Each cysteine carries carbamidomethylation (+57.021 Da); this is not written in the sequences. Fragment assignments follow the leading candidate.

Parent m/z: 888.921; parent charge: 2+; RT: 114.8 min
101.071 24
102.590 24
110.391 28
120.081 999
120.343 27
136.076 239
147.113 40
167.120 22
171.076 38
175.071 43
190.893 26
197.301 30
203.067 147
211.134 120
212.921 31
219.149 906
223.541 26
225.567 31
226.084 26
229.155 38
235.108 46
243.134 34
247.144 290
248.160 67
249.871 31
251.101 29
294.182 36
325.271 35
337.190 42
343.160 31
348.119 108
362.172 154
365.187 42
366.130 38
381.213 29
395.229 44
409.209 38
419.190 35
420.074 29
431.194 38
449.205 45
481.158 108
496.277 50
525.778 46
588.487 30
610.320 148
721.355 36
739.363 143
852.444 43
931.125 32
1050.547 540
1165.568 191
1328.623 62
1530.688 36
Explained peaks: y1 at 147.113 | y2 at 248.160 | y3 at 395.229 | y4 at 496.277 | y5 at 610.320 | y6 at 739.363 | y7 at 852.444 | y9 at 1050.547 | y9++ at 525.778 | y10 at 1165.568 | y13 at 1530.688 | b2 at 247.144 | b3 at 362.172 | b4 at 449.205 | y6-H2O at 721.355 | b4-H2O at 431.194 | a2 at 219.149 | internal DS-CO at 175.071 | internal DS at 203.067 | internal IE at 243.134 | internal SY at 251.101 | internal DSY-H2O at 348.119 | internal DSY at 366.130 | internal DSYD at 481.158 | F immonium at 120.081 | Y immonium at 136.076
Peptide: FVDSYDPTIENTFTK (99%)
Modifications: none
Monoisotopic mass: 1775.8254 Da
Bond coverage: 12 of 14
Protein: GTP-binding protein Rheb (RHEB, Q15382)
Measured neutral mass: 1775.827 Da
Peptide ends: one end was not made by the enzyme

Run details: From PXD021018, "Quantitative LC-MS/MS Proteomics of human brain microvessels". The biological source of the sample is Homo sapiens. Sample details: material: brain microvessels; extract: tryptic peptides (FASP). Enzyme: trypsin. Data were collected with HCD fragmentation on Q Exactive HF.